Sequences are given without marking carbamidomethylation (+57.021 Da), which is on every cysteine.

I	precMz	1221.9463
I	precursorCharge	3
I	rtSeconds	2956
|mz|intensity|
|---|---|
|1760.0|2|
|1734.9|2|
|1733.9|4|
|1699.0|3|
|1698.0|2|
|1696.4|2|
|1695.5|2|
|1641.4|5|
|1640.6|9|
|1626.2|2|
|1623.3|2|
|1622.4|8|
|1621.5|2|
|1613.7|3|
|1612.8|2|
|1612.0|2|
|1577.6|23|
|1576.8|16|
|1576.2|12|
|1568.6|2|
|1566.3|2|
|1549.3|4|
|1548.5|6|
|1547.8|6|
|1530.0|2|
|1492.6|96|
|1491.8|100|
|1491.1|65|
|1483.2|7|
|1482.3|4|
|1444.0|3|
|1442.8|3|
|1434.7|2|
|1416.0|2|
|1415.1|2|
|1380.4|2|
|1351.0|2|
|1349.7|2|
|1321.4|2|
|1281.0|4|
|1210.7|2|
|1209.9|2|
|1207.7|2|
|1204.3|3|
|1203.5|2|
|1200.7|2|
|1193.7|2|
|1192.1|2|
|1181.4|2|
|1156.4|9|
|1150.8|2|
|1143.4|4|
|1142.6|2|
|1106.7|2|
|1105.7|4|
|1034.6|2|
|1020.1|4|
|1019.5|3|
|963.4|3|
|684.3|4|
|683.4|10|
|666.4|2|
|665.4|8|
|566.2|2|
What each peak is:
1491.1 → y27++
1576.8 → y29++
683.4 → b8
1640.6 → y31++
665.4 → b8-H2O
1547.8 → y28++
1105.7 → y10
684.3 → b8 iso1
1482.3 → y27-H2O++
1442.8 → y26++
963.4 → y8
1019.5 → y19++
1351.0 → b27++
1698.0 → y32++
1612.0 → y30++
1434.7 → y13
1415.1 → b28++
1142.6 → y21++
666.4 → b8-H2O iso1
1106.7 → y10 iso1
Putative peptide: VVADGAGLPGEEWVFVSSKDADLTDAAQTQALFQK (99%)
Calculated mass: 3662.8104 Da
Precursor mass error: +1.8 ppm
Intensity explained: 31%
Bond coverage: 13 of 34
Taxon: Mus musculus
Residues whose order the peaks leave open: V1-A3, G10-V14, F15-V16, S17-D22, L23-D25, T29-K35

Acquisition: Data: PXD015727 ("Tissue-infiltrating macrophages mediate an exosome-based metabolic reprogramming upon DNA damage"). The sample under study is from Mus musculus. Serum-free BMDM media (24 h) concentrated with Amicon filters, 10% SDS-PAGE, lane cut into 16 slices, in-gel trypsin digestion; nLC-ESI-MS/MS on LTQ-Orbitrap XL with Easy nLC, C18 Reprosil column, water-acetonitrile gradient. Recorded for this sample: run type: fraction series; material: bone marrow-derived macrophage conditioned medium; medium: serum-free medium; time: 24 hours culture; extract: SDS-PAGE gel slices, in-gel trypsin digest. Digestion enzyme: trypsin. Expect fragment mass errors of up to 0.5 m/z.